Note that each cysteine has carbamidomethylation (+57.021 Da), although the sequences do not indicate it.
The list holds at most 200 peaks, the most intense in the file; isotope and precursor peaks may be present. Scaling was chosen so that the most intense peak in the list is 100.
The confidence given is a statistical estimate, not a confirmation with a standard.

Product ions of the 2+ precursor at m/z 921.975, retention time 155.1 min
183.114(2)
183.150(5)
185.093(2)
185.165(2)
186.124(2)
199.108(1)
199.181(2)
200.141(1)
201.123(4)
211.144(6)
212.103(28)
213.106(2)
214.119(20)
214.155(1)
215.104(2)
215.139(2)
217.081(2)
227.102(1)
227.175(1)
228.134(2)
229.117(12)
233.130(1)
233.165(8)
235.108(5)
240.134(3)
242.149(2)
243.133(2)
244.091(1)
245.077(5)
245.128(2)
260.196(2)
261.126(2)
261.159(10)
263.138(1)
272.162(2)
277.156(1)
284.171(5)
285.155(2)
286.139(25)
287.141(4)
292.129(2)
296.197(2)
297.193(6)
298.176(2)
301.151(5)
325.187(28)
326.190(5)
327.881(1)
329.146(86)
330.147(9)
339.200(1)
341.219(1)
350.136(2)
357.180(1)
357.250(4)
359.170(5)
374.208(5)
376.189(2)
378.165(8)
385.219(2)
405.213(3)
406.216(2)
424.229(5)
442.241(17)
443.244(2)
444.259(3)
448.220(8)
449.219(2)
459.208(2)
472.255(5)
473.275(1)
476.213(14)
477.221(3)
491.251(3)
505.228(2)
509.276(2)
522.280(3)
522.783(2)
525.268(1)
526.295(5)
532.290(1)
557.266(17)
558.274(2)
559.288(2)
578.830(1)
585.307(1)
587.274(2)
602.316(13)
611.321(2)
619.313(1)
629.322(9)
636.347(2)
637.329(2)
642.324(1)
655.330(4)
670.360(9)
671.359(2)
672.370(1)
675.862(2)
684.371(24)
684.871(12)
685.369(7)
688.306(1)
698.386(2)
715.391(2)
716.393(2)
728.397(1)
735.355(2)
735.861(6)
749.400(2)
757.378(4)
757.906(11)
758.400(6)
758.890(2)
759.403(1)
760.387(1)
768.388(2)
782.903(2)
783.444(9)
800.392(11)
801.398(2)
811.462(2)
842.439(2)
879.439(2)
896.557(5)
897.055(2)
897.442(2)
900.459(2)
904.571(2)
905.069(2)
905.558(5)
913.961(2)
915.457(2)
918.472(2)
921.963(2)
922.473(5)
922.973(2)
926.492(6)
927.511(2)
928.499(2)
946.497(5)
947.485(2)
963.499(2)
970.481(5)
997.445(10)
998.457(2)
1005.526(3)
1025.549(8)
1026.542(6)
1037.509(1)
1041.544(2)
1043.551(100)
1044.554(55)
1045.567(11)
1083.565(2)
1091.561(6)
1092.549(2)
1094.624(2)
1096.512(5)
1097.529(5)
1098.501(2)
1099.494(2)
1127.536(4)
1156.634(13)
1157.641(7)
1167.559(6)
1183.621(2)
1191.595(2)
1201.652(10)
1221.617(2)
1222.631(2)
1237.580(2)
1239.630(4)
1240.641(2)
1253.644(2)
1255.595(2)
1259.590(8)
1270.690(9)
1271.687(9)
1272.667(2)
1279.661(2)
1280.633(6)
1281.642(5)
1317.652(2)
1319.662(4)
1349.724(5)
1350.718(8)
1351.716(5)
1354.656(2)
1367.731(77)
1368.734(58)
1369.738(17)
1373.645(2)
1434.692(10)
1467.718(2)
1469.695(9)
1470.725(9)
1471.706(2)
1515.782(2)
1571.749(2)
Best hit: (carb)-GLDFPNLPYLIDGTHK, 99%
PTMs: carbamylation on the N-terminus; Chemical formula: C85H127N21O25; Theoretical neutral mass: 1841.9312 Da; Share of listed intensity explained: 68%; Order taken from the database: G1-L2, H15-K16
Annotated peaks: y2 at 284.171, y3 at 385.219, y4 at 442.241, y5 at 557.266, y6 at 670.360, y7 at 783.444, y8 at 946.497, y9 at 1043.551, y9^2 at 522.280, y10 at 1156.634, y10^2 at 578.830, y11 at 1270.690, y12 at 1367.731, y12^2 at 684.371, y13^2 at 757.906, b2 at 214.119, b3 at 329.146, b4 at 476.213, b7 at 800.392, b8 at 897.442, y4-H2O at 424.229, y8-H2O at 928.499, y9-H2O at 1025.549, y11-NH3 at 1253.644, y12-H2O at 1349.724, y12-NH3 at 1350.718, y12-NH3^2 at 675.862, y13-NH3^2 at 749.400, b8-H2O at 879.439, a2 at 186.124, a3 at 301.151, a4 at 448.220, LP-CO internal at 183.150, LI-CO internal at 199.181, NL-CO internal at 200.141, LD-CO internal at 201.123, LP internal at 211.144, PN internal at 212.103, LI internal at 227.175, NL internal at 228.134, LD internal at 229.117, PY-CO internal at 233.130, FP internal at 245.128, PY internal at 261.126, YL internal at 277.156, IDG internal at 286.139, PNL internal at 325.187, FPN internal at 359.170, LPY internal at 374.208, LDF internal at 376.189, FPNL internal at 472.255, PNLPY internal at 585.307, PYLID internal at 602.316, PNLPYL internal at 698.386, PN internal isotope at 213.106, IDG internal isotope at 287.141, PNL internal isotope at 326.190, b3 isotope at 330.147, y4 isotope at 443.244, a4 isotope at 449.219, y9^2 isotope at 522.783, y5 isotope at 558.274, y6 isotope at 671.359, y12^2 isotope at 684.871, y12^2 2nd isotope at 685.369, b7 isotope at 801.398, y9 isotope at 1044.554, y10 isotope at 1157.641, y11 isotope at 1271.687, y12-NH3 isotope at 1351.716, y12 isotope at 1368.734, y12 2nd isotope at 1369.738

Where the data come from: The sample derives from Homo sapiens. The sample: run type: fraction series; material: cell lysate tryptic digest; method: 2D SCX-RP UHPLC-MS/MS, long gradients; fraction: SCX 20 mM salt step. The technique used to fragment the peptides was HCD.